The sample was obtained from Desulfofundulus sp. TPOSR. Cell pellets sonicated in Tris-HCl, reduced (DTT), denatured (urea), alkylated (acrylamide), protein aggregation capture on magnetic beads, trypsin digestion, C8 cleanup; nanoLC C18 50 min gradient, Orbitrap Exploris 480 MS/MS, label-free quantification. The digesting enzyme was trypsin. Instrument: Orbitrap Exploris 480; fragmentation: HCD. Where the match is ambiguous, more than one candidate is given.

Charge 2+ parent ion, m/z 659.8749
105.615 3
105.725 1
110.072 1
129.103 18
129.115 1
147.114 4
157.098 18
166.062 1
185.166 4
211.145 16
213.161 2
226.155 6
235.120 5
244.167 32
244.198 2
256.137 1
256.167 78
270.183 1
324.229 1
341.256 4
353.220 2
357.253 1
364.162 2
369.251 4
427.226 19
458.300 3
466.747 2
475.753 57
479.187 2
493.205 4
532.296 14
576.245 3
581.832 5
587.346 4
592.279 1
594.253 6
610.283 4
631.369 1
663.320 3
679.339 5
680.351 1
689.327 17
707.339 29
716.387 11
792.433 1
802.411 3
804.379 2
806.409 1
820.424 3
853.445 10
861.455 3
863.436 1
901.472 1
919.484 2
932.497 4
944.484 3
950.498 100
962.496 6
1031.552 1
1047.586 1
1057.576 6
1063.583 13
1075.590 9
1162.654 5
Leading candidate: GVVLPHEETLPK, probability 99%
Modifications: none; Matched intensity: 89%; Precursor neutral mass: 1317.735 Da
Fragment annotation:
105.615 3 unknown
105.725 1 unknown
110.072 1 imm H
129.103 18 a2+
129.115 1 unknown
147.114 4 y1+
157.098 18 b2+
166.062 1 unknown
185.166 4 int VL-CO
211.145 16 int LP
213.161 2 int VL
226.155 6 y2-H2O+
235.120 5 int PH
244.167 32 y2+
244.198 2 unknown
256.137 1 unknown
256.167 78 b3+
270.183 1 unknown
324.229 1 unknown
341.256 4 a4+
353.220 2 unknown
357.253 1 y3+
364.162 2 int PHE
369.251 4 b4+
427.226 19 y7++
458.300 3 y4+
466.747 2 y8-H2O++
475.753 57 y8++
479.187 2 unknown
493.205 4 int PHEE
532.296 14 y9++
576.245 3 unknown
581.832 5 y10++
587.346 4 y5+
592.279 1 unknown
594.253 6 int PHEET
610.283 4 unknown
631.369 1 y11++
663.320 3 unknown
679.339 5 unknown
680.351 1 unknown
689.327 17 unknown
707.339 29 int PHEETL
716.387 11 y6+
792.433 1 unknown
802.411 3 unknown
804.379 2 unknown
806.409 1 unknown
820.424 3 unknown
853.445 10 y7+
861.455 3 b8+
863.436 1 unknown
901.472 1 unknown
919.484 2 unknown
932.497 4 y8-H2O+
944.484 3 b9-H2O+
950.498 100 y8+
962.496 6 b9+
1031.552 1 unknown
1047.586 1 a10+
1057.576 6 b10-H2O+
1063.583 13 y9+
1075.590 9 b10+
1162.654 5 y10+